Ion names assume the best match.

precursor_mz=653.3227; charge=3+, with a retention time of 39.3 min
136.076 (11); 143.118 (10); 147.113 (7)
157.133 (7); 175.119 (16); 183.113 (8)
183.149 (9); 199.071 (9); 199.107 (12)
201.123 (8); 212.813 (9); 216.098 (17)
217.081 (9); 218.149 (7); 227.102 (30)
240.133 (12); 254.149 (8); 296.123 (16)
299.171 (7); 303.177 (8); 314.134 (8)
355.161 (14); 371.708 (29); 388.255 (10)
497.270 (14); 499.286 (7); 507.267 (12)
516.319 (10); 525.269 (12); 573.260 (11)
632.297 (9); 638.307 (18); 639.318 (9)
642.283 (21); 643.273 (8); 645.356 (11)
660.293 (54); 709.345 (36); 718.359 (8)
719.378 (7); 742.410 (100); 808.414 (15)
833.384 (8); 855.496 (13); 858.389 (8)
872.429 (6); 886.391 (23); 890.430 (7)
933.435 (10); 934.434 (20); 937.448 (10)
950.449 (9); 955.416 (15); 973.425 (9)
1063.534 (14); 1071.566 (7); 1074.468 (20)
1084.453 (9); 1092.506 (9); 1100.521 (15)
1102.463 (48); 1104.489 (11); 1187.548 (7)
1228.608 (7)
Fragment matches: imm Y 136.076, y1 175.119, b2-NH3 199.071, b2 216.098, y4 507.267, y5 638.307, y6 709.345, y7 808.414, y8 937.448, y9 1100.521, y10 1228.608
Suggested sequence: SQEEQKKYEVAMANFR - 99%
Modified residues: none
Error: +5.1 ppm
Matched intensity: 18%
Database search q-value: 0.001
Precursor neutral mass: 1956.946 Da

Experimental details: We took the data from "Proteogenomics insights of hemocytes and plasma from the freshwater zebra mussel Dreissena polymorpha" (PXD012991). Sample: Dreissena polymorpha. enzyme=trypsin. The instrument in this experiment was Q Exactive.